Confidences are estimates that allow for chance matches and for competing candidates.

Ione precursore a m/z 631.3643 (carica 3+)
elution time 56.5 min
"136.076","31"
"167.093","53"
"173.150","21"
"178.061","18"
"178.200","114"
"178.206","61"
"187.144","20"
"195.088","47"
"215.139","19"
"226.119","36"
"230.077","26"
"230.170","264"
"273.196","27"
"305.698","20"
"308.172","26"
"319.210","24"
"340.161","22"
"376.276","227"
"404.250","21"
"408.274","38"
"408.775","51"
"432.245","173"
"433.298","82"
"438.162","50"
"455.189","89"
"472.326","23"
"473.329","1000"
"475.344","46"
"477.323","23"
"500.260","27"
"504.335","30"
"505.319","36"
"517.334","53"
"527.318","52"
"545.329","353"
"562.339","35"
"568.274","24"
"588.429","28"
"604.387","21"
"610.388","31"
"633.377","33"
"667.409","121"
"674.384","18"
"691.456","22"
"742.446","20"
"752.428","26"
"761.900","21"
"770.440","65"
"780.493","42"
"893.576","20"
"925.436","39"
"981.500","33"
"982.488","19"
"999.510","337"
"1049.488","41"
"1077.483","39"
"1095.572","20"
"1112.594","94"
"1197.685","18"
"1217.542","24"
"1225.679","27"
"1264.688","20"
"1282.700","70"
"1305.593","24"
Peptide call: [TMT6plex]-W[Oxidation]LPQNDLLGHPK[TMT6plex] - low or [TMT6plex]-W[Oxidation]IPQNDLLGHPK[TMT6plex] - low
Precursor neutral mass: 1891.071 Da
Peak identities (first sequence): {"376.276": "y1 +K[TMT6plex]", "473.329": "y2 +P", "610.388": "y3 +H", "305.698": "y3²⁺", "667.409": "y4 +G", "780.493": "y5 +L", "893.576": "y6 +L", "674.384": "y10²⁺", "432.245": "b1 +[TMT6plex]-W[Oxidation]", "545.329": "b2 +L", "770.440": "b4 +PQ", "999.510": "b6 +ND", "1112.594": "b7 +L", "1225.679": "b8 +L", "1282.700": "b9 +G", "527.318": "b2-H2O", "752.428": "b4-H2O", "981.500": "b6-H2O", "982.488": "b6-NH3", "1095.572": "b7-NH3", "1264.688": "b9-H2O", "404.250": "a1", "517.334": "a2", "742.446": "a4", "1197.685": "a8", "167.093": "GH-CO internal", "195.088": "GH internal", "226.119": "PQ internal", "230.077": "ND internal", "308.172": "LGH internal", "340.161": "PQN internal", "455.189": "PQND internal", "568.274": "PQNDL internal", "230.170": "tag ion"}

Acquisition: Organism of origin: Mus musculus. The protease here was trypsin. Mass spectrometer: Orbitrap Fusion Lumos. Fragmentation method: HCD.